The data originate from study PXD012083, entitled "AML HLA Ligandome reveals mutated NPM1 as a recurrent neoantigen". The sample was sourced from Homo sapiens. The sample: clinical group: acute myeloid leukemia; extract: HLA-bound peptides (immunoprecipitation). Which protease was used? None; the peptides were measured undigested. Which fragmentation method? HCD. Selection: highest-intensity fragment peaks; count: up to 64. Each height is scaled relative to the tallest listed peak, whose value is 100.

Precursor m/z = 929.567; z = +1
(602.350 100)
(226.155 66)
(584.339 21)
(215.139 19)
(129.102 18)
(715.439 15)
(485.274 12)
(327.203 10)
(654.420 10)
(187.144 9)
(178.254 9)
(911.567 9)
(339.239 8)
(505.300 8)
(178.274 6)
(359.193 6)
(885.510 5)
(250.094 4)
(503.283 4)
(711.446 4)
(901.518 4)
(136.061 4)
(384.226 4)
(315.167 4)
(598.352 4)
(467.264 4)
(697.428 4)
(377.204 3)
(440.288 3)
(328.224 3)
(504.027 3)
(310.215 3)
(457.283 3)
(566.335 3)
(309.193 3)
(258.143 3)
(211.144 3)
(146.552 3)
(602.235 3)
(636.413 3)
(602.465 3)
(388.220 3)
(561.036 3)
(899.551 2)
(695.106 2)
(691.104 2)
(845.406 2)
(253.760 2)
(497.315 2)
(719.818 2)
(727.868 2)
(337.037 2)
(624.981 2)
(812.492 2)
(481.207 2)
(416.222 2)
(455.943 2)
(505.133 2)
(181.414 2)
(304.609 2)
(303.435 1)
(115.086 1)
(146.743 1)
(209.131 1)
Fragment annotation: 377.204 is y4, 505.300 is y5 +K, 602.350 is y6 +P, 715.439 is y7 +L, 215.139 is b2 +TI, 328.224 is b3 +L, 654.420 is b6 +PKT, 711.446 is b7 +G, 812.492 is b8 +T, 258.143 is y3-H2O, 359.193 is y4-H2O, 584.339 is y6-H2O, 697.428 is y7-H2O, 636.413 is b6-H2O, 187.144 is a2, 911.567 is parent-H2O, 211.144 is int LP, 226.155 is int PK, 309.193 is int PKT-H2O, 327.203 is int PKT, 339.239 is int LPK, 384.226 is int PKTG, 388.220 is int KTGT, 440.288 is int LPKT, 485.274 is int PKTGT
Best match: TILPKTGTV
How sure: confident, 99%
Also possible: nothing close
Calculated monoisotopic mass: 928.5593 Da; Bond coverage: 7 of 8; Protein's organism: Homo sapiens; Measured neutral mass: 928.560 Da